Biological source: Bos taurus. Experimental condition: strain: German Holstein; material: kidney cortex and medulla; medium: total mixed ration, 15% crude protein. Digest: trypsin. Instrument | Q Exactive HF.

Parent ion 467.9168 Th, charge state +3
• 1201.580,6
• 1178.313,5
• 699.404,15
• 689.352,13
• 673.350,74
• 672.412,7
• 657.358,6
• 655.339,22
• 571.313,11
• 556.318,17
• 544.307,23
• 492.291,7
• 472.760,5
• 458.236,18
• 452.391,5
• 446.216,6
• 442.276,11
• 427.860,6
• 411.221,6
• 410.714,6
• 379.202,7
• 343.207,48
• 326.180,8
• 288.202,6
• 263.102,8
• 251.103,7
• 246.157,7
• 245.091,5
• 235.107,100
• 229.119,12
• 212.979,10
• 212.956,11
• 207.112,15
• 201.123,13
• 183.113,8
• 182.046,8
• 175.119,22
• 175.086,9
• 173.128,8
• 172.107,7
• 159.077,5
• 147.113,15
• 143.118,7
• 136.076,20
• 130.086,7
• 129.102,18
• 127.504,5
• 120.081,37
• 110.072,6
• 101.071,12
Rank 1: LDLTGASSTNVPAR
Match probability: 0.99
Close rivals: n/a
Formula: C58H100N18O22
Share of listed intensity explained: 23%
Backbone bonds with an ion: 8 of 13
Measured neutral mass: 1400.729 Da
Fragment ions:
y3++: 172.11
y1: 175.12
a2: 201.12
b2: 229.12
y2: 246.16
y3-NH3: 326.18
y3: 343.21
y4: 442.28
y5: 556.32
b6: 571.31
y6: 657.36